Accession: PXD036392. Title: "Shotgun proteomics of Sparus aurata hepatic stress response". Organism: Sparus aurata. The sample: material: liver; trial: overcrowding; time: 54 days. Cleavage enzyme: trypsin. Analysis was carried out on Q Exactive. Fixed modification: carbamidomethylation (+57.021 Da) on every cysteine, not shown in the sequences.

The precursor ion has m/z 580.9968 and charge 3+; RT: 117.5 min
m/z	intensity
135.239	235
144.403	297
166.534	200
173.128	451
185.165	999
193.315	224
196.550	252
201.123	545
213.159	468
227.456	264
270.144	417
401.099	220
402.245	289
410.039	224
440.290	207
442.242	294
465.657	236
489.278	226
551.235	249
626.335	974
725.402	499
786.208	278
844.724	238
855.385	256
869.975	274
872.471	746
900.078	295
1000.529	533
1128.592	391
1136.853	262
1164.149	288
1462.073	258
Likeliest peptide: LVSLSLQQFVHSVGAR - very strong, 99%
PTMs: none
Monoisotopic mass: 1739.9683 Da
Mass error: +0.2 ppm
Cleavages seen: 8 of 15
Neutral mass: 1739.969 Da
Annotation: {"185.165": "a(2)", "626.335": "y(6)", "872.471": "y(8)", "201.123": "internal SL", "1000.529": "y(9)", "725.402": "y(7)", "213.159": "b(2)", "173.128": "internal SL-CO", "1128.592": "y(10)", "402.245": "y(4)", "489.278": "y(5)"}